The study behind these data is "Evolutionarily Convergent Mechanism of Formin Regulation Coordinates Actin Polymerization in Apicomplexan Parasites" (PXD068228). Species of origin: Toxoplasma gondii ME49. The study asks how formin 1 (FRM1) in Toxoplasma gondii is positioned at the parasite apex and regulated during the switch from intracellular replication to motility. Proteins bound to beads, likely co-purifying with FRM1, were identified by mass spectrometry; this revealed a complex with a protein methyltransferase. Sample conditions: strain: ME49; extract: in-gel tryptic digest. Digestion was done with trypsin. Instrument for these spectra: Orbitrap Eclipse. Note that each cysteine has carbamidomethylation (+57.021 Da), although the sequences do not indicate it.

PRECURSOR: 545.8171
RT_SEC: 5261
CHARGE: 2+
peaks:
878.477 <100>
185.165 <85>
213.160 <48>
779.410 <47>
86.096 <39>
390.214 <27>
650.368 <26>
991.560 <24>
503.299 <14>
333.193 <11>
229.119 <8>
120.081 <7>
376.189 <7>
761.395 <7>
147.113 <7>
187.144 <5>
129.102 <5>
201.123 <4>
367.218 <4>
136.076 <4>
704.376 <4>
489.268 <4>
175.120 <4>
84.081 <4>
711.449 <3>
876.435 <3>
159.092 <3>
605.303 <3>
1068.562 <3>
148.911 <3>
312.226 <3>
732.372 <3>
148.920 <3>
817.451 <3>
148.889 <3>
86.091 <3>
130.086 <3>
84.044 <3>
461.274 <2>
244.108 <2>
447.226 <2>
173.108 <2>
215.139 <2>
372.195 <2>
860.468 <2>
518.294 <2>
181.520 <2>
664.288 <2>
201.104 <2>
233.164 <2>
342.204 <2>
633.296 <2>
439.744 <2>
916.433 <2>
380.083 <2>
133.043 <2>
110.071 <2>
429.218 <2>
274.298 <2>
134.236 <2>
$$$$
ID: VLVEFIGWK, probability 99%
PTMs: none; Molecular formula: C55H83N11O12; Theoretical neutral mass: 1089.6223 Da; Error: -2.4 ppm; Share of listed intensity explained: 86%; Cleavages seen: 8 of 8; Source protein: Malic enzyme (TGME49_286440, A0A125YY60)
Matched peaks: imm(E-H2O) = 84.04 | imm(K-NH3) = 84.08 | imm(L/I) = 86.10 | imm(F) = 120.08 | y1-H2O = 129.10 | y1-NH3 = 130.09 | y1 = 147.11 | imm(W) = 159.09 | a2 = 185.17 | int(VE-CO) = 201.12 | b2 = 213.16 | int(VE) = 229.12 | int(GW) = 244.11 | b3 = 312.23 | y2 = 333.19 | int(LVE) = 342.20 | int(VEF) = 376.19 | y3 = 390.21 | y7++ = 439.74 | int(EFIG) = 447.23 | int(LVEF) = 489.27 | y4 = 503.30 | y5 = 650.37 | y6-H2O = 761.40 | y6 = 779.41 | y7-H2O = 860.47 | y7 = 878.48 | y8 = 991.56